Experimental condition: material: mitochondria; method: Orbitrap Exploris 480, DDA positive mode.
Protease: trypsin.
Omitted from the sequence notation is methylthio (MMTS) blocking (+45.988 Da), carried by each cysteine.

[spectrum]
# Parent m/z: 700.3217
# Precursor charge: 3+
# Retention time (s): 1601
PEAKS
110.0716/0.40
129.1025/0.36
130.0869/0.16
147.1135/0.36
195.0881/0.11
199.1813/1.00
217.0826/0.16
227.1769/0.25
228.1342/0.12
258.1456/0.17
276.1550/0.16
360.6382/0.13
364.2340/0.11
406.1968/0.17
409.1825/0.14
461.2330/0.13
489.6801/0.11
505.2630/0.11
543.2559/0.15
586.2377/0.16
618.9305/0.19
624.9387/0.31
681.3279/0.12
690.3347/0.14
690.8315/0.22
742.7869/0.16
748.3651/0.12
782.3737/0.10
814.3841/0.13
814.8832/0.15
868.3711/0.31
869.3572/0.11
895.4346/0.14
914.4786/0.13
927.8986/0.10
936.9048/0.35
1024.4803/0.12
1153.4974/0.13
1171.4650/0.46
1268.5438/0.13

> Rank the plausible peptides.
LIHSNEHDEEFTEEIEK - firm

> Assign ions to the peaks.
| m/z | ion |
|---|---|
| 110.0716 | imm. H |
| 129.1025 | y1-H2O |
| 130.0869 | y1-NH3 |
| 147.1135 | y1 |
| 199.1813 | a2 |
| 227.1769 | b2 |
| 258.1456 | y2-H2O |
| 276.1550 | y2 |
| 364.2340 | b3 |
| 748.3651 | y6 |
| 814.3841 | b7-NH3 |
| 868.3711 | y14++ |
| 895.4346 | y7 |
| 927.8986 | y15-H2O++ |
| 936.9048 | y15++ |
| 1024.4803 | y8 |
| 1268.5438 | y10 |

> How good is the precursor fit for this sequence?
The mass error is -2.8 ppm, as the calculated m/z is 700.3236.

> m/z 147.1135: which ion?
Ion y1 is the peak at m/z 147.1135: the last residue (K), charge 1+.

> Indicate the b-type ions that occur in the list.
b2 and b3.

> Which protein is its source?
Uncharacterized protein YMR209C (YMR209C, Q03648), residues 155 to 171.